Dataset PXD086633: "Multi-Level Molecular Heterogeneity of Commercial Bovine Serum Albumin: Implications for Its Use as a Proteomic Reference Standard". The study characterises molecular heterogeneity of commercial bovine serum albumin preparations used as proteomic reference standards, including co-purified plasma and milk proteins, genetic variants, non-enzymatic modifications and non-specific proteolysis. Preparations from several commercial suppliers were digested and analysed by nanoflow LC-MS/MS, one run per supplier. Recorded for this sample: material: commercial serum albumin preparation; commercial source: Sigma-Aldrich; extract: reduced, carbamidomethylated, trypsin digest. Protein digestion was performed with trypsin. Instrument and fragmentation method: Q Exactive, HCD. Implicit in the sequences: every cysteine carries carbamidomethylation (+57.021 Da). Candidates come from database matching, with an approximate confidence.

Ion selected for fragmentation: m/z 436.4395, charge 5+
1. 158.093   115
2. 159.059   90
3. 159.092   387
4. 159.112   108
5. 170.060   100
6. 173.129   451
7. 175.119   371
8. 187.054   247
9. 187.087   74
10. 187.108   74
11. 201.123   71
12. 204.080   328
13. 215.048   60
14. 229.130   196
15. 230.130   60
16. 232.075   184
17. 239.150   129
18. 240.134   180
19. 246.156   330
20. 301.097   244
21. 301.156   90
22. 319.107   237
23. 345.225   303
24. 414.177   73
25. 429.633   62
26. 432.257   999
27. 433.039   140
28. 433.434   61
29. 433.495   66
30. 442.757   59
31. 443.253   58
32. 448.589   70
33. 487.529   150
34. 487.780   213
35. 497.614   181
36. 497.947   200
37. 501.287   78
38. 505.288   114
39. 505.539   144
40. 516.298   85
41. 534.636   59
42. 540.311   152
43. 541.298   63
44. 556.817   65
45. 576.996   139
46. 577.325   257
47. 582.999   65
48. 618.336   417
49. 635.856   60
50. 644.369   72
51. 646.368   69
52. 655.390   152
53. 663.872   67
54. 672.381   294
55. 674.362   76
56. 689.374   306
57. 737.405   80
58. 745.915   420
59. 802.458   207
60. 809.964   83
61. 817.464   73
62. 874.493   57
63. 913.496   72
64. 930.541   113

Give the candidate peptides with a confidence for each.
CASIQKFGERALKAWSVAR
Confidence: confident, 99%

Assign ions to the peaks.
  158.093 y1-NH3
  159.092 immonium W
  159.112 SV-CO internal
  173.129 SI-CO internal
  175.119 y1
  187.108 SV internal
  201.123 SI internal
  204.080 a2
  229.130 y2-NH3
  232.075 b2
  246.156 y2
  301.097 b3-H2O
  301.156 y5-NH3^2
  319.107 b3
  345.225 y3
  414.177 b4-H2O
  432.257 y4
  448.589 y12^3
  497.614 y13^3
  497.947 y13^3 isotope
  540.311 y14^3
  582.999 y15^3
  618.336 y5
  663.872 y12-NH3^2
  672.381 y12^2
  689.374 y6
  737.405 y13-NH3^2
  745.915 y13^2
  809.964 y14^2
  817.464 y7

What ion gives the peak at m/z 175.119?
m/z 175.119 = y1; the last residue (R), charge 1+.

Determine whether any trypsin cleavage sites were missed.
Missed cleavages: 3; C-terminal to K6, R10 and K13.

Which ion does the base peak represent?
You are looking at y4 at m/z 432.257, which corresponds to the last 4 residues (SVAR), charge 1+.

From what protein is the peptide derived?
Albumin (ALB, P02769), residues 223 to 241.